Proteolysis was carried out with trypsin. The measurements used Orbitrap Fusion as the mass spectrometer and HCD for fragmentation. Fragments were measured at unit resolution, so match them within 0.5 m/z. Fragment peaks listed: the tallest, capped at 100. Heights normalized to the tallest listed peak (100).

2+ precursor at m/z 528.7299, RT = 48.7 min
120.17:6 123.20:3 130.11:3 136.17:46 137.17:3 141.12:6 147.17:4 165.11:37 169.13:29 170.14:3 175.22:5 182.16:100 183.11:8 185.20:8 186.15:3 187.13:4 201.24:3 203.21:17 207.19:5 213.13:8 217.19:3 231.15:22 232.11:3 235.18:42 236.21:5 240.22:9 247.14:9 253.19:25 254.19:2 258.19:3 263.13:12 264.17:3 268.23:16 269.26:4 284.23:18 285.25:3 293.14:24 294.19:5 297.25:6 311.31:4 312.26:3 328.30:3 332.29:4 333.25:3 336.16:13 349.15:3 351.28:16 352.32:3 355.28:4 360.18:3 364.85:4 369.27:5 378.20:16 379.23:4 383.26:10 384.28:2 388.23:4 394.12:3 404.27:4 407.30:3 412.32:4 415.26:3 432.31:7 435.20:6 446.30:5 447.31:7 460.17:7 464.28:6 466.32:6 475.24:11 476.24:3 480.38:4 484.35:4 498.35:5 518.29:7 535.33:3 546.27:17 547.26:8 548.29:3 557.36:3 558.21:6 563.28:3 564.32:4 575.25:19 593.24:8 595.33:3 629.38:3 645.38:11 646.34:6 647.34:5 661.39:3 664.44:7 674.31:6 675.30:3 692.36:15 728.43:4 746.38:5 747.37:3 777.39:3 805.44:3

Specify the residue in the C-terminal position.
Residue: tyrosine (Y).

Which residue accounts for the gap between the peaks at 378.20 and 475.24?
Subtraction gives 97.04, which matches the residue mass of proline (P) (97.05).

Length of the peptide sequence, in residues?
9 residues.

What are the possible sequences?
DFDPAVTEY [secure]

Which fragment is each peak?
mz,ion
182.16,y1
412.32,y3
263.13,b2
378.20,b3
475.24,b4
546.27,b5
645.38,b6
746.38,b7
165.11,y1-17
293.14,y2-18
564.32,y5-18
661.39,y6-18
360.18,b3-18
728.43,b7-18
235.18,a2
120.17,F immonium
136.17,Y immonium
379.23,b3 isotope
476.24,b4 isotope
547.26,b5 isotope